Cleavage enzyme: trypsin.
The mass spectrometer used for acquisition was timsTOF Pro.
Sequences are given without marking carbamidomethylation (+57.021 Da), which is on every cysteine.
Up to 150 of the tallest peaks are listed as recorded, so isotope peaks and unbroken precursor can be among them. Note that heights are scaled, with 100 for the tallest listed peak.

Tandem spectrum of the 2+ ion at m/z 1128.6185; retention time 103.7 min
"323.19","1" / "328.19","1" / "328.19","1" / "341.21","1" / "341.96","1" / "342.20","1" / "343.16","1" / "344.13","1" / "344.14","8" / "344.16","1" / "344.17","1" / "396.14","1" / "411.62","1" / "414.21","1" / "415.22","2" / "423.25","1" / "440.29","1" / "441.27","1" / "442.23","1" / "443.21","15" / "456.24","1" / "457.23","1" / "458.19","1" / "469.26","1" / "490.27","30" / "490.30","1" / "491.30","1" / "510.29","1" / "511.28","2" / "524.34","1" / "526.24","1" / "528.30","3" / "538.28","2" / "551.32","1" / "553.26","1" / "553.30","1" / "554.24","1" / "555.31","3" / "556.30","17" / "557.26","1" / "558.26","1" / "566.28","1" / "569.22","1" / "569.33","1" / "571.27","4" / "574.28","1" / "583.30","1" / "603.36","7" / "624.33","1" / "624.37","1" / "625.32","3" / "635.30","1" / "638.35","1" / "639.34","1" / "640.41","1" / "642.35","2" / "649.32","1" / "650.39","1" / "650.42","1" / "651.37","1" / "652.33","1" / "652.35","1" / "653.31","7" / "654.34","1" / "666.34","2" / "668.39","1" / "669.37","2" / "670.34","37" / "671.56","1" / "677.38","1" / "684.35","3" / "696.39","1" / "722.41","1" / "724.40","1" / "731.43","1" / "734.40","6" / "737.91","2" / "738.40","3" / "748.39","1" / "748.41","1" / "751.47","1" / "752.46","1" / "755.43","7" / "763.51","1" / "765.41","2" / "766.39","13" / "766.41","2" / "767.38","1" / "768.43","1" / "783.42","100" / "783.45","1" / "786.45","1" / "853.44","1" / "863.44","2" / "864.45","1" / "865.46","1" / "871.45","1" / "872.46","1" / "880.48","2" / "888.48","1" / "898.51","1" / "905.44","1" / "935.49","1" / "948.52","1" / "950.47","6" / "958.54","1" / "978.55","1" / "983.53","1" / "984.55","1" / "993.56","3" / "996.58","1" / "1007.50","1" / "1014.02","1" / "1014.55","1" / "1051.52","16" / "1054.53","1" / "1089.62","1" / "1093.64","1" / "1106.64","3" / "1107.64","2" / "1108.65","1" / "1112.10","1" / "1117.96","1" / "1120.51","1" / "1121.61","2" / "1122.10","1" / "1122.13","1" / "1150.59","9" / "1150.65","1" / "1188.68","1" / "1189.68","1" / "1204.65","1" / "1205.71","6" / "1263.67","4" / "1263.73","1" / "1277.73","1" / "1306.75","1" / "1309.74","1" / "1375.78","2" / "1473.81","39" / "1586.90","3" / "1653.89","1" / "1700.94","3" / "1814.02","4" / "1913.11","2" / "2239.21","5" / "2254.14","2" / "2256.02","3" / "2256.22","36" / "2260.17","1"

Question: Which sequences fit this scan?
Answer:
1. DLDVINIPLLVTSEMLPAFR (prob. 99%)

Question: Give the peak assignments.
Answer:
490.27 → y4
603.36 → y5 +L
734.40 → y6 +M
863.44 → y7 +E
950.47 → y8 +S
1051.52 → y9 +T
1150.59 → y10 +V
1263.67 → y11 +L
1473.81 → y13 +PL
1586.90 → y14 +I
1700.94 → y15 +N
1814.02 → y16 +I
1014.55 → y18(2+) +DV
344.14 → b3 +DLD
443.21 → b4 +V
556.30 → b5 +I
670.34 → b6 +N
783.42 → b7 +I
880.48 → b8 +P
993.56 → b9 +L
1106.64 → b10 +L
1205.71 → b11 +V
1306.75 → b12 +T
898.51 → y16-H2O(2+)
538.28 → b5-H2O
652.33 → b6-H2O
653.31 → b6-NH3
765.41 → b7-H2O
766.39 → b7-NH3
1089.62 → b10-NH3
1188.68 → b11-NH3
1375.78 → b13-H2O
415.22 → a4
528.30 → a5
642.35 → a6
755.43 → a7
2256.22 → precursor
328.19 → internal LDV
341.21 → internal INI
440.29 → internal VINI
442.23 → internal DVIN
524.34 → internal PLLVT
864.45 → y7 isotope
865.46 → y7 2nd isotope
1107.64 → b10 isotope
1108.65 → b10 2nd isotope

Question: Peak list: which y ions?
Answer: y4, y5, y6, y7, y8, y9, y10, y11, y13, y14, y15, y16 and y18.